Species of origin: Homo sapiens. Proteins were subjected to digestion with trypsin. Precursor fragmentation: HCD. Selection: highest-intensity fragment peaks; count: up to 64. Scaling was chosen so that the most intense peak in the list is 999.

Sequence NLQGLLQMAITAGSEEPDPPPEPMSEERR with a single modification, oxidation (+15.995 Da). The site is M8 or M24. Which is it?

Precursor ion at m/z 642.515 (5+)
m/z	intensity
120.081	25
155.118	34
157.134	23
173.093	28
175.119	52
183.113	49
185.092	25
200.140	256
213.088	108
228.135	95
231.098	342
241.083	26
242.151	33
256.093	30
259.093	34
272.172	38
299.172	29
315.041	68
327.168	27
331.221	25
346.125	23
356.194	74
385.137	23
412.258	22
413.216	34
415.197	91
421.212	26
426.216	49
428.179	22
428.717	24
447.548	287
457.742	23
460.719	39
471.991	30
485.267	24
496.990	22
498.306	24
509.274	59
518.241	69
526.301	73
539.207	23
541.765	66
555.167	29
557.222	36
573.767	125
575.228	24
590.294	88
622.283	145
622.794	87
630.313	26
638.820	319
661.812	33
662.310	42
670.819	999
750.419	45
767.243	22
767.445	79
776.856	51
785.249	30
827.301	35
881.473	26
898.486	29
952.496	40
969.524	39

M24, not M8, is consistent with y11^3 at 447.548, y9^2 at 573.767 and y11^2 at 670.819. The site is M24: NLQGLLQMAITAGSEEPDPPPEPM[Oxidation]SEERR.

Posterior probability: 99%
Peak assignments: 173.093 is int(TA), 175.119 is y1, 185.092 is int(PD-28), 200.140 is a2, 213.088 is int(PD), 228.135 is b2, 231.098 is int(EE-28), 241.083 is int(EE-18), 242.151 is int(LQ), 259.093 is int(EE), 299.172 is int(LQG), 331.221 is y2, 346.125 is int(SEE), 356.194 is b3, 412.258 is int(LQGL), 413.216 is b4, 415.197 is y10^3, 421.212 is int(PPPE), 428.717 is y7-64^2, 447.548 is y11^3, 460.719 is y7^2, 498.306 is a5, 509.274 is b5-17, 518.241 is y13^3, 526.301 is b5, 541.765 is y9-64^2, 573.767 is y9^2, 638.820 is y11-64^2, 661.812 is y11-18^2, 662.310 is y11-17^2, 670.819 is y11^2, 750.419 is b7-17, 767.445 is b7, 776.856 is y13^2, 898.486 is b8, 952.496 is b9-17, 969.524 is b9